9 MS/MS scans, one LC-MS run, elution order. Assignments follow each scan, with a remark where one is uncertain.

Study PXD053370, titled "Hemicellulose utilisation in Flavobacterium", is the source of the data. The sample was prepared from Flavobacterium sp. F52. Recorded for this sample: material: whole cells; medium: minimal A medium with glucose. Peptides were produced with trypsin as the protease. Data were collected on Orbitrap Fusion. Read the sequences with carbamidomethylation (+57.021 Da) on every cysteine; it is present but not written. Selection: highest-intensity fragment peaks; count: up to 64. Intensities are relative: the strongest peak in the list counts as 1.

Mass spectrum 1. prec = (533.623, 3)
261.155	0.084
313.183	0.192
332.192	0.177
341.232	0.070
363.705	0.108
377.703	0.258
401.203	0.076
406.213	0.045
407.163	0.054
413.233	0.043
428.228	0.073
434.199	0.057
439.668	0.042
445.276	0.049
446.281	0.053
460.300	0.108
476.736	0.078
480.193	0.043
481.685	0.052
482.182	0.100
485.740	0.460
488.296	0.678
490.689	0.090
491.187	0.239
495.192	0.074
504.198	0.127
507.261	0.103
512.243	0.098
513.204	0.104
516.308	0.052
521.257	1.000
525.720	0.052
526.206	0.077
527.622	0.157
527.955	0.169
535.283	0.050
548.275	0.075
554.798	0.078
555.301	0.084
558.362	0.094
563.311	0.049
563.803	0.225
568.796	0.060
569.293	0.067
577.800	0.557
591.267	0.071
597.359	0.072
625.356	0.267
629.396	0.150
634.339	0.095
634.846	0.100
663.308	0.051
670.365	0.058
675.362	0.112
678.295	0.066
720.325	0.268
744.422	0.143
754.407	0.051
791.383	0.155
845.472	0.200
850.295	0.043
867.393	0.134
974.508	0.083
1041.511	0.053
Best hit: RAIFHETDALIANK
How sure: near certain, 99%
Not ruled out: none found
Share of listed intensity explained: 65% | Neutral mass: 1597.847 Da
Assignments:
ion	m/z
y2	261.155
b5(2+)	313.183
y3	332.192
b3	341.232
y7-H2O(2+)	363.705
b6(2+)	377.703
int. TDAL	401.203
b7(2+)	428.228
y4	445.276
a4	460.300
b8-H2O(2+)	476.736
b8(2+)	485.740
b4	488.296
b9(2+)	521.257
prec-H2O(3+)	527.622
prec-NH3(3+)	527.955
y5	558.362
b10-H2O(2+)	568.796
b10-NH3(2+)	569.293
b10(2+)	577.800
a5	597.359
b5	625.356
y6	629.396
b11(2+)	634.339
b11(2+) iso1	634.846
y7	744.422
b6	754.407
y8	845.472
y9	974.508
b9	1041.511

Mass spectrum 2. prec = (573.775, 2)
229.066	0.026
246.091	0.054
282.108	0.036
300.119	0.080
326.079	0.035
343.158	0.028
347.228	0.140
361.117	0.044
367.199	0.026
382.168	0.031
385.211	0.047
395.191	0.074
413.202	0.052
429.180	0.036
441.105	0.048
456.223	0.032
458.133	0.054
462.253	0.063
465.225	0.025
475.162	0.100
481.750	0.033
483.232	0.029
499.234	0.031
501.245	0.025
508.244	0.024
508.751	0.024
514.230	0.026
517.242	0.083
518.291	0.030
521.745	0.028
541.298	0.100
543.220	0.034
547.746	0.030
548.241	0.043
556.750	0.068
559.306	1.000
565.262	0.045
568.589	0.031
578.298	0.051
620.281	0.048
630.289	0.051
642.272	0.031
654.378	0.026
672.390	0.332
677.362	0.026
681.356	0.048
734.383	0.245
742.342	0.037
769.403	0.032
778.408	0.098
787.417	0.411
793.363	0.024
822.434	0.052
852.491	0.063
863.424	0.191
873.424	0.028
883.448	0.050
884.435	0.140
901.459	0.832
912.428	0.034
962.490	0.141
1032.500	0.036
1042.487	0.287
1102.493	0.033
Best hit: NMNDLPDSIK
How sure: likely, 75%
Not ruled out: NMNDLPDSLK (long shot, 25%)
Mass alone cannot separate the I and L versions.
Neutral mass: 1145.535 Da
Assignments (best match):
ion	m/z
b2-NH3	229.066
b2	246.091
int. PDS-H2O	282.108
int. PDS	300.119
int. NDL	343.158
y3	347.228
int. MND	361.117
y7-H2O(2+)	385.211
int. LPDS	413.202
b4-NH3	458.133
y4	462.253
b4	475.162
y9-NH3(2+)	508.244
y5-H2O	541.298
y5	559.306
prec-NH3(2+)	565.262
y6-H2O	654.378
y6	672.390
y7-H2O	769.403
y7	787.417
y8-H2O	883.448
y8-NH3	884.435
y8	901.459
y9	1032.500

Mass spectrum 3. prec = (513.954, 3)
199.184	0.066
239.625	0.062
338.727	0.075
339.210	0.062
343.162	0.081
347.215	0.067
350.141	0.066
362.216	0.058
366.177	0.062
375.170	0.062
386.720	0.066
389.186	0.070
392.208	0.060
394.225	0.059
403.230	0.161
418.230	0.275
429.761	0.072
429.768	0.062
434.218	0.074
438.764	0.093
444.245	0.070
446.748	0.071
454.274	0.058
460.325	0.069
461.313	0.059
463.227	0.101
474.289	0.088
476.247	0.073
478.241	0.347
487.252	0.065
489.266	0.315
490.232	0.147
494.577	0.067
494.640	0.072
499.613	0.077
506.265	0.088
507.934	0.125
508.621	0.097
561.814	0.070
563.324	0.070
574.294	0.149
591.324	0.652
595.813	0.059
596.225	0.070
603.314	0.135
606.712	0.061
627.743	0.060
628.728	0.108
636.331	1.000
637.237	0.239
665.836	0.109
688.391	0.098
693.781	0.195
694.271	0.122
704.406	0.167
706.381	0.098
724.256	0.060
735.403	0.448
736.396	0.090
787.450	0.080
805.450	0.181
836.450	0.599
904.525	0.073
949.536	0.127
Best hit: KPDHLITVFAGVDK
How sure: near certain, 99%
Not ruled out: none found
Share of listed intensity explained: 59% | Neutral mass: 1538.840 Da
Assignments:
ion	m/z
b4(2+)	239.625
int. AGVD	343.162
int. DHL	366.177
b7-H2O(2+)	394.225
b7(2+)	403.230
y4	418.230
b8-NH3(2+)	444.245
int. PDHL	463.227
b4	478.241
y5	489.266
b10(2+)	561.814
b5-NH3	574.294
b5	591.324
y6	636.331
b6	704.406
y13(2+)	706.381
y7	735.403
b7-H2O	787.450
b7	805.450
y8	836.450
b8	904.525
y9	949.536

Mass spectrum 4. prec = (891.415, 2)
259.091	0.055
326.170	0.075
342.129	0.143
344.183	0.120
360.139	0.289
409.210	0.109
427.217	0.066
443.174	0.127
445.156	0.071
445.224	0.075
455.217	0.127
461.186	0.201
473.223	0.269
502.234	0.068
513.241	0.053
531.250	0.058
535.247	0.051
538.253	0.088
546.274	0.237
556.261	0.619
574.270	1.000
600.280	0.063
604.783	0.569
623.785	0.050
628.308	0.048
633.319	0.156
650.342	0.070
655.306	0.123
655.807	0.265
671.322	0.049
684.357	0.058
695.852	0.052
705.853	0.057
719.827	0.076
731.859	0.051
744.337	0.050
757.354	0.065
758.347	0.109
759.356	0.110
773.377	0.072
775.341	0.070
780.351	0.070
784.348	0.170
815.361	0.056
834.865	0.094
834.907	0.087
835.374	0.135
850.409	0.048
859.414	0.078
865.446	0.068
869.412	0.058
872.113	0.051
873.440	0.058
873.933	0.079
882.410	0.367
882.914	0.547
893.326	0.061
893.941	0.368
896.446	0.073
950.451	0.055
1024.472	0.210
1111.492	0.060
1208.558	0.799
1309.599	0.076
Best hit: LTEETPSPFM[Oxidation]TDELR
How sure: near certain, 99%
Not ruled out: none found
Share of listed intensity explained: 71% | Neutral mass: 1780.815 Da
Assignments:
ion	m/z
int. EE	259.091
b3-H2O	326.170
int. TEE-H2O	342.129
b3	344.183
int. TEE	360.139
a4	445.224
b4-H2O	455.217
int. TEET	461.186
b4	473.223
a5	546.274
y9(2+)	556.261
b5	574.270
y10(2+)	604.783
y5	633.319
y11(2+)	655.306
b6	671.322
y12(2+)	719.827
b7	758.347
y13-H2O(2+)	775.341
y6	780.351
y13(2+)	784.348
y14(2+)	834.865
y14(2+) iso1	835.374
prec-CH4SO(2+)	859.414
prec-H2O(2+)	882.410
prec-H2O(2+) iso1	882.914
y8	1024.472
y10	1208.558
y11	1309.599

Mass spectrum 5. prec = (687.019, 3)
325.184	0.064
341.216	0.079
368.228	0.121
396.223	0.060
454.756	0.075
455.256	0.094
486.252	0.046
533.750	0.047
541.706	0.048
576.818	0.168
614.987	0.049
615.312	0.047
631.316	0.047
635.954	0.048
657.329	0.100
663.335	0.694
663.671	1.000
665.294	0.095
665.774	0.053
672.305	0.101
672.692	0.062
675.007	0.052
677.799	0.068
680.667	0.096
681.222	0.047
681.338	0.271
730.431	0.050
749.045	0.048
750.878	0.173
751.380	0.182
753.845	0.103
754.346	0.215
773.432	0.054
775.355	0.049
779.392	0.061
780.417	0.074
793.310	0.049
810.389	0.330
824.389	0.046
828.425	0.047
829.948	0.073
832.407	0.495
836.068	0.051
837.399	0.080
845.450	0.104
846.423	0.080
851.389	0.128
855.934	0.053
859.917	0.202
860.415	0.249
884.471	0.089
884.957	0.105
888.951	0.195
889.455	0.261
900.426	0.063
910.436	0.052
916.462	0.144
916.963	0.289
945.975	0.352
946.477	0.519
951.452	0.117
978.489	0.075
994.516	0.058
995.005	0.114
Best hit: APNLYSFDKDKYEEVLK
How sure: very likely, 95%
Not ruled out: none found
Share of listed intensity explained: 52% | Neutral mass: 2058.035 Da
Assignments:
ion	m/z
int. PNL	325.184
a4	368.228
b4	396.223
y7(2+)	454.756
b11-H2O(2+)	631.316
y16(3+)	663.335
y16(3+) iso1	663.671
prec-NH3(3+)	681.338
y12(2+)	750.878
y12(2+) iso1	751.380
y6	780.417
y13(2+)	832.407
y14(2+)	888.951
y14(2+) iso1	889.455
b15(2+)	900.426
y15(2+)	945.975
y15(2+) iso1	946.477
y16(2+)	994.516

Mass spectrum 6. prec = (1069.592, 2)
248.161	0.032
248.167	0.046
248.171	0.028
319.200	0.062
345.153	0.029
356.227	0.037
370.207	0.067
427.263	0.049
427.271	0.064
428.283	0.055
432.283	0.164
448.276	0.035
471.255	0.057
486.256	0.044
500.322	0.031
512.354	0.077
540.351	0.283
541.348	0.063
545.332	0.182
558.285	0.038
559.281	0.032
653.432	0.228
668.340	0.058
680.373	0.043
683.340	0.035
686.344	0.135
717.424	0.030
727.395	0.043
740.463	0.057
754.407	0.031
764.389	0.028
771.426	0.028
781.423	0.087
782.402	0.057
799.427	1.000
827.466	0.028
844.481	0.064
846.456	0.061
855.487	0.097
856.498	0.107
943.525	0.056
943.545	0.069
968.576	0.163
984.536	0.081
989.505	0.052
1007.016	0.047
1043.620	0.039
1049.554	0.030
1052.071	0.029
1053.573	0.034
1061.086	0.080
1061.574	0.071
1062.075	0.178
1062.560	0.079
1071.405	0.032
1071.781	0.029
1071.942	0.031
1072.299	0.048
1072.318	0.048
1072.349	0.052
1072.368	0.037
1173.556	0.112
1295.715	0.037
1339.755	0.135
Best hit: VAQATSQLPAEVVQQGIVTAK
How sure: very likely, 90%
Not ruled out: none found
Share of listed intensity explained: 38% | Neutral mass: 2137.169 Da
Assignments:
ion	m/z
y3	319.200
b4	370.207
b5	471.255
b6	558.285
b7-H2O	668.340
b7	686.344
b8-H2O	781.423
b8-NH3	782.402
b8	799.427
y8-NH3	827.466
y8	844.481
y9	943.545
y19(2+)	984.536
prec-NH3(2+)	1061.086
y13	1339.755

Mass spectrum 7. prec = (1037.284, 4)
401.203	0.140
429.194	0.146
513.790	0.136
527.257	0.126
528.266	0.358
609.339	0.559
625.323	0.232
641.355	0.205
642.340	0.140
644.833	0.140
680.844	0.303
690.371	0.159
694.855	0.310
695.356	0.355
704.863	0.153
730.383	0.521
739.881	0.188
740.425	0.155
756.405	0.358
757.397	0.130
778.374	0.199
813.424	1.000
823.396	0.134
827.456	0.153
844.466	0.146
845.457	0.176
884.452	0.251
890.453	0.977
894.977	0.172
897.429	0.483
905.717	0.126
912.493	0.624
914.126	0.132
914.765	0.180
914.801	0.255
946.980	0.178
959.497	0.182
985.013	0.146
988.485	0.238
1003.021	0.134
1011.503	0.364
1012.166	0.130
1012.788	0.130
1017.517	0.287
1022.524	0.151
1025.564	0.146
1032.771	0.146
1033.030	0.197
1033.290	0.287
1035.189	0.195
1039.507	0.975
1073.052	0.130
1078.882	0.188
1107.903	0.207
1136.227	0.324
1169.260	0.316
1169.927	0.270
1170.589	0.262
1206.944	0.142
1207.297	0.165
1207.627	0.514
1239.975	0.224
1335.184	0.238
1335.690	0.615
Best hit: VDDVVIVSGHNLGTAPIEDAINEHPAVAESAIVGFPHDIK
How sure: very likely, 90%
Not ruled out: none found
Share of listed intensity explained: 54% | Neutral mass: 4145.107 Da
Assignments:
ion	m/z
a4	401.203
b4	429.194
b5	528.266
y5	609.339
b6	641.355
b13-NH3(2+)	644.833
b14-H2O(2+)	694.855
b14-NH3(2+)	695.356
b15-H2O(2+)	730.383
b7	740.425
y6	756.405
y7	813.424
b8	827.456
b17(2+)	844.466
y25(3+)	890.453
y8	912.493
y26(3+)	914.126
b29(3+)	988.485
b30(3+)	1017.517
y9	1025.564
prec-H2O(4+)	1032.771
prec-NH3(4+)	1033.030
b32(3+)	1078.882
y33(3+)	1136.227
y34(3+)	1169.260
y35(3+)	1206.944
y36(3+)	1239.975
y25(2+)	1335.184
y25(2+) iso1	1335.690

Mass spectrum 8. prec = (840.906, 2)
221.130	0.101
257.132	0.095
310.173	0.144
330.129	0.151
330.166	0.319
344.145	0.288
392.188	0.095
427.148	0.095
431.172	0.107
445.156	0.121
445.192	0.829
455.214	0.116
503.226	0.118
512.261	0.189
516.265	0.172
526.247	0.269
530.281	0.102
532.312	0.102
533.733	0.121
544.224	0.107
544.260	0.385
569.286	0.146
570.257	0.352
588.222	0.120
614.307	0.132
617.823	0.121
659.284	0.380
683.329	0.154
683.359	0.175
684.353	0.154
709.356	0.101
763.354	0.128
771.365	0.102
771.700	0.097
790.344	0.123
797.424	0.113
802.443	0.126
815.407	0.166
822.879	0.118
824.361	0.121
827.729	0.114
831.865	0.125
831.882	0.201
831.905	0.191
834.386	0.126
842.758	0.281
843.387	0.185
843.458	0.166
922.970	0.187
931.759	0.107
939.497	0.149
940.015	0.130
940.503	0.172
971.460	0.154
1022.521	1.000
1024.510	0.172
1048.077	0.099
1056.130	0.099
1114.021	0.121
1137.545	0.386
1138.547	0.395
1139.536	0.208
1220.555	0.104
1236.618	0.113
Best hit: TLDDVDPELLEMYK
How sure: very likely, 90%
Not ruled out: none found
Share of listed intensity explained: 47% | Neutral mass: 1679.797 Da
Assignments:
ion	m/z
y2	310.173
int. DDV	330.129
b3	330.166
int. LDD	344.145
int. DDVD	445.156
b4	445.192
int. DPEL	455.214
a5	516.265
b5-H2O	526.247
b5	544.260
y4	570.257
b6	659.284
prec-H2O(2+)	831.905
y8	1022.521
y9	1137.545
y9 iso1	1138.547
y10	1236.618

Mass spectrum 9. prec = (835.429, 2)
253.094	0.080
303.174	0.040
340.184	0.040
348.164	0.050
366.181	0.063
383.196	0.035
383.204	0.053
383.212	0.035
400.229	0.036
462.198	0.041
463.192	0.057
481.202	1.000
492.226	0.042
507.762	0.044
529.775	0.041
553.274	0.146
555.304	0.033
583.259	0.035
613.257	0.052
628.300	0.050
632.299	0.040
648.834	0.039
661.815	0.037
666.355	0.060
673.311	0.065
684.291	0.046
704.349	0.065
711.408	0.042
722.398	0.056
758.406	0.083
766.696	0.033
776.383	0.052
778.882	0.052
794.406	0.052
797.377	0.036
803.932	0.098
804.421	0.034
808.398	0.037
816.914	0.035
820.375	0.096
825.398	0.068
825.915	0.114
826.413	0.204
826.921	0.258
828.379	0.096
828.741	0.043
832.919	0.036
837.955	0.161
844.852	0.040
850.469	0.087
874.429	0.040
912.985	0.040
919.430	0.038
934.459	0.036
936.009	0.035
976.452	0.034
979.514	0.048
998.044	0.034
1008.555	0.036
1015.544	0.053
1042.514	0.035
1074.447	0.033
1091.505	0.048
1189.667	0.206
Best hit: HDLDPIEIALSYQR
How sure: near certain, 99%
Not ruled out: none found
Share of listed intensity explained: 50% | Neutral mass: 1668.843 Da
Assignments:
ion	m/z
b2	253.094
y2	303.174
int. PIE	340.184
b3-H2O	348.164
b3	366.181
b4-H2O	463.192
b4	481.202
y4	553.274
y5	666.355
b7	820.375
prec-H2O(2+)	826.413
prec-NH3(2+)	826.921
y7	850.469
y8	979.514
y10	1189.667